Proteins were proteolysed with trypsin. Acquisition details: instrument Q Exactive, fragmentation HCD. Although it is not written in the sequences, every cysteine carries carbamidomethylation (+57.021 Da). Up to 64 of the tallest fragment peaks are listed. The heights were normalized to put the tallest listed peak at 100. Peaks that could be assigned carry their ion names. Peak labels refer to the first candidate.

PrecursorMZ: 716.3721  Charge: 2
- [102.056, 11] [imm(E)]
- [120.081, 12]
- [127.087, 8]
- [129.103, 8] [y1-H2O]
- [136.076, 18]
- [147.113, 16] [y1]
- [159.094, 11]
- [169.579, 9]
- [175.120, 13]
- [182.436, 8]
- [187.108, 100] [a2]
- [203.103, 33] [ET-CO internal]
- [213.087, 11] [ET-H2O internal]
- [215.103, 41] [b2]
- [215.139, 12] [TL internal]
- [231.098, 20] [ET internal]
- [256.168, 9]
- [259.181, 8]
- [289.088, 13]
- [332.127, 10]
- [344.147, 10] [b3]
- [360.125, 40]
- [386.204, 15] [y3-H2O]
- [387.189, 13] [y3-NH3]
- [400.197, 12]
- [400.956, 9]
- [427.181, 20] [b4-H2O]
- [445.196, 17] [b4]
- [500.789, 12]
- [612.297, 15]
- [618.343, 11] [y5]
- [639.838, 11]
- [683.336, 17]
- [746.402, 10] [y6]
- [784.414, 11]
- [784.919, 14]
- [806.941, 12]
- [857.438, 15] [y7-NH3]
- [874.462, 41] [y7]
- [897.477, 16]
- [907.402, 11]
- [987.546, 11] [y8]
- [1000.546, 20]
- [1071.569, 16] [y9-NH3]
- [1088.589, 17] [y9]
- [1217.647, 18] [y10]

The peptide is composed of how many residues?
Number of residues: 12.

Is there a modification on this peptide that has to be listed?
Nope.

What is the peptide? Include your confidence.
#1 DVETLQQTIQEK	0.99

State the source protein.
Golgb1 protein (Golgb1, B2RWW2), residues 889 to 900.

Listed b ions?
b2, b3 and b4.

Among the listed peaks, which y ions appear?
y1, y5, y6, y7, y8, y9 and y10.

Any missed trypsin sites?
No, none.